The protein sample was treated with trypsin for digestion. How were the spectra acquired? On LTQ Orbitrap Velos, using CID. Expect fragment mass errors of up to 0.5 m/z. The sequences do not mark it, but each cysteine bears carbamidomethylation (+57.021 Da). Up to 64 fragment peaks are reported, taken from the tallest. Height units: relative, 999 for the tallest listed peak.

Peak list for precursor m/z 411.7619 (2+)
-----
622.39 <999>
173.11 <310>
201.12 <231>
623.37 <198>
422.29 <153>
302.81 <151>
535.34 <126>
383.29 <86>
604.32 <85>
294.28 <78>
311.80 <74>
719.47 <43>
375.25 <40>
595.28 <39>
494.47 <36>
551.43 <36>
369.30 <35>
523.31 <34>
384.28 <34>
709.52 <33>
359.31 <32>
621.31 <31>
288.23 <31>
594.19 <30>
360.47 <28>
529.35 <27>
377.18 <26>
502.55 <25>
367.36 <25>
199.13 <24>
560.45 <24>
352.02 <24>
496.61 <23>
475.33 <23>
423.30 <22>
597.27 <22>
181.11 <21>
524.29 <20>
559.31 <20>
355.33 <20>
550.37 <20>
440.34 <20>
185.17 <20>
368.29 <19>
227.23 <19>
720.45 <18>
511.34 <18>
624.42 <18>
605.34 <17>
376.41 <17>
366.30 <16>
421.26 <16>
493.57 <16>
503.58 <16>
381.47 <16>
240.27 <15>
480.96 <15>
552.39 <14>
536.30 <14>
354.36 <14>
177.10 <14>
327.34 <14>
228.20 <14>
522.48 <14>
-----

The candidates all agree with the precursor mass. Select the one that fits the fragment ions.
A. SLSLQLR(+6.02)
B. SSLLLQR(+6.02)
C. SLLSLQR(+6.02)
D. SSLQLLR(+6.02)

SLSLQLR(+6.02), choice A.

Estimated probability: 99%
Peaks accounted for: 173.11 is a2, 181.11 is y1, 201.12 is b2, 288.23 is b3, 294.28 is y2, 302.81 is y5-18^2, 383.29 is b4-18, 422.29 is y3, 423.30 is y3 M+1, 529.35 is b5, 535.34 is y4, 536.30 is y4 M+1, 604.32 is y5-18, 622.39 is y5, 623.37 is y5 M+1